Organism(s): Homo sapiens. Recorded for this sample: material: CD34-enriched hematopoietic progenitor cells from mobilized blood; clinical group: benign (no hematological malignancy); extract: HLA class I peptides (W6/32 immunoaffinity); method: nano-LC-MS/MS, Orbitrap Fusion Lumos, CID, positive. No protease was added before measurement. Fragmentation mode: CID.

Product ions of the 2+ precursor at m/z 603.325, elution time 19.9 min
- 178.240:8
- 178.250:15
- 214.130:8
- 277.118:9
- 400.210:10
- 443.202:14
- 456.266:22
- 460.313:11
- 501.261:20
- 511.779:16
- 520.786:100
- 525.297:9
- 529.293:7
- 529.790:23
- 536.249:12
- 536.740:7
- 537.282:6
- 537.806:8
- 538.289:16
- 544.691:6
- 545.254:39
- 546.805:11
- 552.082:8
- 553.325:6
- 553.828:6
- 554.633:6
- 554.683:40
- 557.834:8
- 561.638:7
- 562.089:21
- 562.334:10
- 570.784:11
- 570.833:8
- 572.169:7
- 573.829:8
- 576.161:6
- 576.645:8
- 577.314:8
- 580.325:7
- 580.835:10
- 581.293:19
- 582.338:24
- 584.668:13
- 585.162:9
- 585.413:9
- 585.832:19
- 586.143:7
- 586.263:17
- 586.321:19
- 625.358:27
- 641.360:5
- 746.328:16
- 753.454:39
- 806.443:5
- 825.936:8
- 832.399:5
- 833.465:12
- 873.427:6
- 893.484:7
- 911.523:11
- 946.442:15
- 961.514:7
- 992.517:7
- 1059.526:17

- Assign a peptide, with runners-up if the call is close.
  GRWPKKSAEF, 0.99

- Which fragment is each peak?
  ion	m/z
b2	214.13
y2-H2O	277.12
b3	400.21
b8++	456.27
b9-H2O++	511.78
b9++	520.79
y5	581.29
b5	625.36
internal PKKSAE	641.36
b6	753.45
y7	806.44
b8	911.52
y8	992.52

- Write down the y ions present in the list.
  y5, y7 and y8.